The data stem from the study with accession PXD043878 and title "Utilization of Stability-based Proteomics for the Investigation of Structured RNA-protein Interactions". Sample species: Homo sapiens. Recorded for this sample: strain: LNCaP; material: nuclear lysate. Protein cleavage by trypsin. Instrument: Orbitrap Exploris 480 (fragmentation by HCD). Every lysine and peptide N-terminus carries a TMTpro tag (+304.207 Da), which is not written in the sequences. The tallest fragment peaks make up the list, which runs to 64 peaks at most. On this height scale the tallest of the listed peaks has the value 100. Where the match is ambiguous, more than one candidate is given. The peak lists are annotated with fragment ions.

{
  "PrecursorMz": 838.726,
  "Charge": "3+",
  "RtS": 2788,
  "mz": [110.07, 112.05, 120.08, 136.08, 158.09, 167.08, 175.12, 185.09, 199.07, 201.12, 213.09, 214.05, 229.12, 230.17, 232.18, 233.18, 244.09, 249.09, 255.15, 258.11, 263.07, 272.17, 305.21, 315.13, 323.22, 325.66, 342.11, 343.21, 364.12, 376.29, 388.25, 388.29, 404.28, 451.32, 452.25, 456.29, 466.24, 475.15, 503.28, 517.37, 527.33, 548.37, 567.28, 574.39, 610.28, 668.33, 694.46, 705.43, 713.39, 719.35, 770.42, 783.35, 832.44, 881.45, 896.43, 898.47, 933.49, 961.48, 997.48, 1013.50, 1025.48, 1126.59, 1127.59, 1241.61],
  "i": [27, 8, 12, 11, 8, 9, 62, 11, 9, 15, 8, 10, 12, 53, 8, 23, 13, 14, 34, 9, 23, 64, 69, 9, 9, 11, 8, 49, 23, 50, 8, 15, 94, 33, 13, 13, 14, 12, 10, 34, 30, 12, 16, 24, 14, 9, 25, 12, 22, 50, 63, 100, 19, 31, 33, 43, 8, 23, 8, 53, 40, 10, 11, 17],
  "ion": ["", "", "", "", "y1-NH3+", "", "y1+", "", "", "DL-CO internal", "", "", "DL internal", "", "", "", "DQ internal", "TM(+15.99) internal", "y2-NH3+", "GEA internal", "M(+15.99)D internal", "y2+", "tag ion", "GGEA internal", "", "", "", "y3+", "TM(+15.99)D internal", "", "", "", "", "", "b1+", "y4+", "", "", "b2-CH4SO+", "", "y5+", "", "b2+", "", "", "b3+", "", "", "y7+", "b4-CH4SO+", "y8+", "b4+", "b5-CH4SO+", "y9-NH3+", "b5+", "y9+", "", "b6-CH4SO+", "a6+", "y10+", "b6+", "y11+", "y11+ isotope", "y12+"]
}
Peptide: M(+15.99)DTDLETM(+15.99)DLDQGGEALAPR
Conf.: 99%
Calculated monoisotopic mass: 2513.1586 Da; Matched intensity: 64%; Bond coverage: 17 of 19; Protein's organism: Homo sapiens; Order not fixed by the main ion series: T7-M8, G14-E15